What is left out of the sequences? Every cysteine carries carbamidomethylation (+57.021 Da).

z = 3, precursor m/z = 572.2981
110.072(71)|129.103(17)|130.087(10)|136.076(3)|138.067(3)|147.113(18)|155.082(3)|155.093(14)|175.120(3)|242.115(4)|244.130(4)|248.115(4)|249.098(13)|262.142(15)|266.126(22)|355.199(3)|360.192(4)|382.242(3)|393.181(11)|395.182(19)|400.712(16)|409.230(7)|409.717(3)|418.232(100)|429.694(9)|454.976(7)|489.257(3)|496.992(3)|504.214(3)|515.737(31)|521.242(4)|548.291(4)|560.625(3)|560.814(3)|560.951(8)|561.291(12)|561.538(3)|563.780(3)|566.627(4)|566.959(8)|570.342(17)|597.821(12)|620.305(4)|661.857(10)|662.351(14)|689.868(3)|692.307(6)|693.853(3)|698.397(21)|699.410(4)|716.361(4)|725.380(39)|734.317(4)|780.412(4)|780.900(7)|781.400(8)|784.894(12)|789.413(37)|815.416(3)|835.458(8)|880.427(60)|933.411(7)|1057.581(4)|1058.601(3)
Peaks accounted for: y1 +K 147.113 | y2 +D 262.142 | y3 +M 393.181 | y4 +Q 521.242 | y5 +V 620.305 | y7 +PY 880.427 | y11++ 689.868 | y12++ +A 725.380 | y13++ +Q 789.413 | b2 +HQ 266.126 | b7 835.458 | b7++ 418.232 | b9++ +PY 548.291 | b10++ +V 597.821 | b11++ +Q 661.857 | b13++ +MD 784.894 | y1-H2O 129.103 | y1-NH3 130.087 | y2-H2O 244.130 | y4-NH3 504.214 | y13-H2O++ 780.412 | y13-NH3++ 780.900 | b2-H2O 248.115 | b2-NH3 249.098 | b7-H2O++ 409.230 | b7-NH3++ 409.717 | precursor-NH3+++ 566.627 | internal PYV 360.192 | internal PYVQMD 734.317 | imm H 110.072 | imm Y 136.076 | precursor-NH3+++ isotope 566.959 | y13-NH3++ isotope 781.400
Leading candidate: HQAVRKDPYVQMDK
Estimated probability: 99%
Calculated mass: 1713.8621 Da; Error: +6.1 ppm; Bond coverage: 9 of 13; Residues the ladder does not order: V4-D7, P8-Y9

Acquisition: Source organism: Homo sapiens. Protein cleavage by trypsin. Ions fragmented via HCD.